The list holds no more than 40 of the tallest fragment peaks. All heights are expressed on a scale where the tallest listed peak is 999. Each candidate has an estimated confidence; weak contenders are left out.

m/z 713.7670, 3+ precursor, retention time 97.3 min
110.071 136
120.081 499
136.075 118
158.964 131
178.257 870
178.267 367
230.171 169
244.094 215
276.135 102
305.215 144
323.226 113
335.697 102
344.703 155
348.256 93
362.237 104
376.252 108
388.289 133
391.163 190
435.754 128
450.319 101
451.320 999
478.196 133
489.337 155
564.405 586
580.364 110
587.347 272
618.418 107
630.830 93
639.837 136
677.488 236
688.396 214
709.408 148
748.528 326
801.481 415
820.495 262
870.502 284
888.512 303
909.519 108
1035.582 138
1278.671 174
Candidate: [TMTpro]-GPQTLSFQDIALLK[TMTpro]
Reliability: 90%
Modifications: a TMTpro tag on the N-terminus and a TMTpro tag on K14
Precursor error: +9.1 ppm
Explained intensity: 58%
Species: Mus musculus
Marked peaks: {"imm. F": 120.081, "QD internal": 244.094, "FQ internal": 276.135, "tag ion": 305.215, "b1": 362.237, "FQD internal": 391.163, "y1": 451.320, "SFQD internal": 478.196, "y2": 564.405, "b3": 587.347, "y3": 677.488, "b4": 688.396, "y4": 748.528, "b5": 801.481, "b6-18": 870.502, "b6": 888.512, "b7": 1035.582, "b9": 1278.671}

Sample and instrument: The sample material stems from Mus musculus. The study asks how mutant CHCHD10 drives metabolic rewiring and the mitochondrial integrated stress response in the heart before bioenergetic failure. Heart tissue from CHCHD10 knock-in mutant mice and wild-type controls was profiled by proteomics. Protein digestion was performed with trypsin. MS instrument: Orbitrap Fusion Lumos | fragmentation: HCD.